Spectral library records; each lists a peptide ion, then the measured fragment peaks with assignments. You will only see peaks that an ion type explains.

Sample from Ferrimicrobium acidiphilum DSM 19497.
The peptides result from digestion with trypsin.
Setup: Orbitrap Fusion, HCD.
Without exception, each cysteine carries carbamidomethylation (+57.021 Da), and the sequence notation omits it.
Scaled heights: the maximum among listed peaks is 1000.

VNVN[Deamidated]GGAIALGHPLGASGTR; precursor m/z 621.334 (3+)
186.12 <116> "a2+" / 197.09 <70> "b2-NH3+" / 214.12 <501> "b2+" / 268.17 <46> "internal-PLG" / 301.11 <72> "internal-N[Deamidated]GGA" /
313.19 <53> "b3+" / 533.29 <42> "y11++" / 548.28 <82> "y6+" / 568.81 <108> "y12++" / 569.31 <126> "y12++ 13C" /
625.35 <130> "y13++" / 625.86 <157> "y13++ 13C" / 660.88 <37> "y14++" / 689.38 <153> "y15++" / 717.89 <193> "y16++" /
718.40 <278> "y16++ 13C" / 758.42 <379> "y8+" / 775.41 <760> "y17++" / 775.91 <1000> "y17++ 13C" / 824.94 <474> "y18++" /
825.44 <593> "y18++ 13C" / 873.45 <45> "y19-NH3++" / 881.96 <114> "y19++" / 895.47 <97> "y9+" / 952.49 <252> "y10+" /
1065.57 <119> "y11+" / 1136.61 <163> "y12+"
Match confidence: secure